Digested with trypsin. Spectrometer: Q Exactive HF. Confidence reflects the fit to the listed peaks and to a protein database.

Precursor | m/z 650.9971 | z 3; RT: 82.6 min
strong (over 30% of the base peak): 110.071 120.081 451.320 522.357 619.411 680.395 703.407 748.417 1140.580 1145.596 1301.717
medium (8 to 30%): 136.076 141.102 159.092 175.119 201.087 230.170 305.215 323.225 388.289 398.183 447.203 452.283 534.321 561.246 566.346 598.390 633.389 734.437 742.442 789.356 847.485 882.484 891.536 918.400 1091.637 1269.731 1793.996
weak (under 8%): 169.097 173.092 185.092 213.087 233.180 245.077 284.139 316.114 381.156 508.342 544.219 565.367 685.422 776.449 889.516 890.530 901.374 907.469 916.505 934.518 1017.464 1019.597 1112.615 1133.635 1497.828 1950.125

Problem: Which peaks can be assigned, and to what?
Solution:
| m/z | ion |
|---|---|
| 136.08 | immonium Y |
| 159.09 | immonium W |
| 305.22 | intact tag |
| 316.11 | internal AED |
| 381.16 | b3-NH3 |
| 398.18 | b3 |
| 447.20 | internal PWY |
| 451.32 | y1 |
| 522.36 | y2 |
| 544.22 | b4-NH3 |
| 561.25 | b4 |
| 619.41 | y3 |
| 734.44 | y4 |
| 789.36 | b6 |
| 901.37 | b7-NH3 |
| 916.51 | y6-H2O |
| 918.40 | b7 |
| 934.52 | y6 |
| 1017.46 | b8 |
| 1145.60 | y8-NH3 |

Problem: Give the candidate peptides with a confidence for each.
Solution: NPWYIDEVAEDPAK[TMTpro], probability 99%

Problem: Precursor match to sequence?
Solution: Calc. m/z 650.9971, error 0.0 ppm.

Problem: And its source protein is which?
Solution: Ubiquitin carboxyl-terminal hydrolase CYLD (Cyld, Q66H62), residues 370 to 383.

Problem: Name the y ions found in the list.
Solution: y1, y2, y3, y4 and y6.

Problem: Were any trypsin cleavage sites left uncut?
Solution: The peptide contains none.